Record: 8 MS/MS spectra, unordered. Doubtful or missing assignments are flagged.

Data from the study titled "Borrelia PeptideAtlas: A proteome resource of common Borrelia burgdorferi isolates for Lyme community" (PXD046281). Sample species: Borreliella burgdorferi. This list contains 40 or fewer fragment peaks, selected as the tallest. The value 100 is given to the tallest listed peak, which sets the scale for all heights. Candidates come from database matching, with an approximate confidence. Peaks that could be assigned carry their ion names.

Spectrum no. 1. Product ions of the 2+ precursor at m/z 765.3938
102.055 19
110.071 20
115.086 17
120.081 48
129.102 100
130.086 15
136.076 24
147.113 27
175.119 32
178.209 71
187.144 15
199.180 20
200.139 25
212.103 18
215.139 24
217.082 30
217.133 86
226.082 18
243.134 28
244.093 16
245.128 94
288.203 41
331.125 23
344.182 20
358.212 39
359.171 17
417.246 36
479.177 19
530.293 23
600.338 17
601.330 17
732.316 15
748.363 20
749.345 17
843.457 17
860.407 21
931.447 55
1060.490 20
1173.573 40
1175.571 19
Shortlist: not identified

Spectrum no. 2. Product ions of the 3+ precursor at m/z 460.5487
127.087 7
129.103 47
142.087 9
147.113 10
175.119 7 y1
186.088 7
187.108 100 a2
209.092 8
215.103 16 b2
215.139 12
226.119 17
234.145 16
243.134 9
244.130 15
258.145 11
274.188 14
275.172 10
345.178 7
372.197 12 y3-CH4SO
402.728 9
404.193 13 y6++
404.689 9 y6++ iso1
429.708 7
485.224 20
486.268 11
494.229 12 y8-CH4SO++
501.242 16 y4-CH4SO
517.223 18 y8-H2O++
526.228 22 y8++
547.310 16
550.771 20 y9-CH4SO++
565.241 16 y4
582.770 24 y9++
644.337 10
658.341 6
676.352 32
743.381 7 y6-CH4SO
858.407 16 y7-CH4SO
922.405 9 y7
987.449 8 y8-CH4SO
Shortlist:
- DVIEDNKENM(+15.99)R picked at isotope +1 (near certain)

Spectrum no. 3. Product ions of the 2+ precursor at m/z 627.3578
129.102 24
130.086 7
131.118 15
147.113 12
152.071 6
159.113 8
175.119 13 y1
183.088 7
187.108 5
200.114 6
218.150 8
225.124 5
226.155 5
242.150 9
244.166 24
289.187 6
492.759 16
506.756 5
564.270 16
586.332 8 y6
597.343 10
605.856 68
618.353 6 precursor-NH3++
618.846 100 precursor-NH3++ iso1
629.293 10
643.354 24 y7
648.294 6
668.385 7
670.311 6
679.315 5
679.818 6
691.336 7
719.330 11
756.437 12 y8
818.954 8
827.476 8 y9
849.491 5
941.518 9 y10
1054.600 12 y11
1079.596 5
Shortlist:
- (+42.01)-RLNALGPGGLSR picked at isotope +1 (very likely)

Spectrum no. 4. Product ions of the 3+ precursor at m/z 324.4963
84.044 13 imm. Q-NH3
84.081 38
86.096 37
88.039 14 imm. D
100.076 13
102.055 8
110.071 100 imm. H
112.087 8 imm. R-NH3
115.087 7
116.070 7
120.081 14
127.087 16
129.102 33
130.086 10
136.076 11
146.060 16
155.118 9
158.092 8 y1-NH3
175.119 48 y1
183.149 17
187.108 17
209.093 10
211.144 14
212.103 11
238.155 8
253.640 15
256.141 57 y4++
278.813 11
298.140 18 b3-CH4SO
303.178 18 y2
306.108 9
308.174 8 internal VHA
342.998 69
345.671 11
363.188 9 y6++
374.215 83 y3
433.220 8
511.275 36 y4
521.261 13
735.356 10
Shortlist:
- M(+15.99)VDVHAQR (near certain)

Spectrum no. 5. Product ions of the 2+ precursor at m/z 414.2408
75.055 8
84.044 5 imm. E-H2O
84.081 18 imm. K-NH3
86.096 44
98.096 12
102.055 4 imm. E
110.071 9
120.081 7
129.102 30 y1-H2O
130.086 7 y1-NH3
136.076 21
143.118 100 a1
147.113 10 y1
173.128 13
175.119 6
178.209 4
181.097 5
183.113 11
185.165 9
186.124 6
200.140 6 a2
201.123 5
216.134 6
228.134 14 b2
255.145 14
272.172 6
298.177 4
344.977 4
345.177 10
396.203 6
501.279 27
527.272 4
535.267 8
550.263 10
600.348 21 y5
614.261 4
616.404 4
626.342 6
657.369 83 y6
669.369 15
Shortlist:
- (+42.01)-KGAPREK (near certain)

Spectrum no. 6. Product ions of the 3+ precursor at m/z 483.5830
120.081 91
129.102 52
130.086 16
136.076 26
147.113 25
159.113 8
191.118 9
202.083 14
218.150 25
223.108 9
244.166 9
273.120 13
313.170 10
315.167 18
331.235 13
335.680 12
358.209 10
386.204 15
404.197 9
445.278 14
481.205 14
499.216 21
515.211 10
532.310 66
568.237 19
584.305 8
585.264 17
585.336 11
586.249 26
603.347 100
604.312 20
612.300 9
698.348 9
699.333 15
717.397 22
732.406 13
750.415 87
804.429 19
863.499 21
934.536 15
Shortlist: unknown

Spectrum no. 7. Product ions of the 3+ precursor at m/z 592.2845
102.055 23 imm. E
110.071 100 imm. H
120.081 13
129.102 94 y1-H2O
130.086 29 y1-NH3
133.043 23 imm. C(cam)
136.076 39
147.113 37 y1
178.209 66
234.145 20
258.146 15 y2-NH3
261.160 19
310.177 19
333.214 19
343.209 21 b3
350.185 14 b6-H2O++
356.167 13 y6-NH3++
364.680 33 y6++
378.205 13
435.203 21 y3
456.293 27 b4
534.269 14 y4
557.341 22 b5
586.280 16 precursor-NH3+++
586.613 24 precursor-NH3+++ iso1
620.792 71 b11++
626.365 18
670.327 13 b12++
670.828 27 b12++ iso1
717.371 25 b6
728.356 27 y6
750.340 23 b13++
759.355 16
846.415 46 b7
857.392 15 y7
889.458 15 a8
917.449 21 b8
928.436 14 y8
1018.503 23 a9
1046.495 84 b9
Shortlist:
- RSVLTC(+57.02)EAEHGVC(+57.02)QK picked at isotope +1 (near certain)

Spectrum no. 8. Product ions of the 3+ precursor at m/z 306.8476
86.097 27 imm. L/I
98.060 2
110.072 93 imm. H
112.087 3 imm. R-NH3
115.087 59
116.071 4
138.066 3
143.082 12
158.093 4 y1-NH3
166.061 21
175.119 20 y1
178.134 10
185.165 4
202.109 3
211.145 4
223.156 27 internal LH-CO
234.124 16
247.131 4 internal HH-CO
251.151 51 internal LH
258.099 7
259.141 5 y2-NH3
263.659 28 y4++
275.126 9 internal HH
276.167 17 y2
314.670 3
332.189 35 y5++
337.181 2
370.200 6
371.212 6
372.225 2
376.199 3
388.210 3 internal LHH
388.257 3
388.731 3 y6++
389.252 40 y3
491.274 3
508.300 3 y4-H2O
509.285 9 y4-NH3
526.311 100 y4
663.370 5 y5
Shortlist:
- (+42.01)-VLHHLTR picked at isotope +1 (very likely)